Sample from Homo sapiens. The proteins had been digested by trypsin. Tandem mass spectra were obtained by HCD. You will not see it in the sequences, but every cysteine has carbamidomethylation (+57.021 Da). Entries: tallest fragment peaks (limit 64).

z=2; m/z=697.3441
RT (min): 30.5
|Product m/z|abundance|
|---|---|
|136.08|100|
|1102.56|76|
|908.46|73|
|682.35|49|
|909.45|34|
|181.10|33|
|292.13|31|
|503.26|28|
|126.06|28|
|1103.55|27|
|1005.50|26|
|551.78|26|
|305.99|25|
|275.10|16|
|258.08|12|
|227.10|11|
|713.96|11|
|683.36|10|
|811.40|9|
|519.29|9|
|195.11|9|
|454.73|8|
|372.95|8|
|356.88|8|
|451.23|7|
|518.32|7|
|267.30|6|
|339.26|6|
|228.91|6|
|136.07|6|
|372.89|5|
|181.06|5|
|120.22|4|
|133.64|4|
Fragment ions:
519.29,y5
682.35,y6
811.40,y7
908.46,y8
454.73,y8^2
1005.50,y9
503.26,y9^2
1102.56,y10
551.78,y10^2
292.13,b2
275.10,b2-17
195.11,int PP
227.10,int PE
136.08,immonium Y
Match: YQPPPEYGVTSR [0.99]
PTMs: none
Calculated mass: 1392.6674 Da
Error: +4.5 ppm
Intensity explained: 65%
Backbone bonds with an ion: 6 of 11
From protein: Angiomotin-like protein 1 (AMOTL1, Q8IY63)
Position in protein: 364-375
Taxon: Homo sapiens
Precursor neutral mass: 1392.674 Da